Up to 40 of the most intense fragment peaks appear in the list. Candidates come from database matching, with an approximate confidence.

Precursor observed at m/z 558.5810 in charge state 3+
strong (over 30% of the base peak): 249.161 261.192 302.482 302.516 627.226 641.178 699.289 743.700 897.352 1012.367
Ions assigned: 627.23 = y4; 897.35 = y7 +GNV; 1012.37 = y8 +D; 699.29 = y12++; 249.16 = a2
Best candidate: YLAADKDGNVTC(cys)ER (35%)

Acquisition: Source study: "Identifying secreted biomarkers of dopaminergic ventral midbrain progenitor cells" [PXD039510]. Material from Homo sapiens was analysed. Recorded for this sample: method: label-free LC-MS/MS, Q Exactive HF-X. The proteins underwent trypsin digestion. Which fragmentation method? HCD.